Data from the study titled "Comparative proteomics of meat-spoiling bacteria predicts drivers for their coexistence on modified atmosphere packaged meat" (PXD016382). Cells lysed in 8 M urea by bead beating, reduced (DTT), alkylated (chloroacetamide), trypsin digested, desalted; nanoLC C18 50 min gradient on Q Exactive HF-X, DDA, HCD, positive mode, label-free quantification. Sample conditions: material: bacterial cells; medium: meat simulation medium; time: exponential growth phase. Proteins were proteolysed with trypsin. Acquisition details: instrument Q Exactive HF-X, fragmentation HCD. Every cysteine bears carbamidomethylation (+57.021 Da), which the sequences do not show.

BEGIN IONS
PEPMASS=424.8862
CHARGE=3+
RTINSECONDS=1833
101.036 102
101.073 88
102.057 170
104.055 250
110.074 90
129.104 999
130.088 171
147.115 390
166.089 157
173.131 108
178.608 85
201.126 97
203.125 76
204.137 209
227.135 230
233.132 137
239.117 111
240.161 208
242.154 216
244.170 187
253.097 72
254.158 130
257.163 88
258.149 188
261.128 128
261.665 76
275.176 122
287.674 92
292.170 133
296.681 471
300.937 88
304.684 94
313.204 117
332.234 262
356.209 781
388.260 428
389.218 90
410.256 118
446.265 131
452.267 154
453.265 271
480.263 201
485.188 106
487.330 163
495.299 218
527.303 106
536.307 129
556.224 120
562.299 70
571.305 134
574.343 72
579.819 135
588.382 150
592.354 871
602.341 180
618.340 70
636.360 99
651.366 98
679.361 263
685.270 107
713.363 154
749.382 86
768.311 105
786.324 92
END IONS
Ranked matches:
1) MTHDAETVLQK: 0.99
Formula: C53H89N15O19S; Organism: Carnobacterium divergens
Peak identities: 101.073 Imm-Q, 102.057 Imm-E, 104.055 Imm-M, 110.074 Imm-H, 129.104 y1-H2O, 130.088 y1-NH3, 147.115 y1, 244.170 y4^2, 257.163 y2-H2O, 258.149 y2-NH3, 275.176 y2, 388.260 y3, 485.188 b4, 487.330 y4, 556.224 b5, 562.299 y10-H2O^2, 571.305 y10^2, 588.382 y5, 685.270 b6, 768.311 b7-H2O, 786.324 b7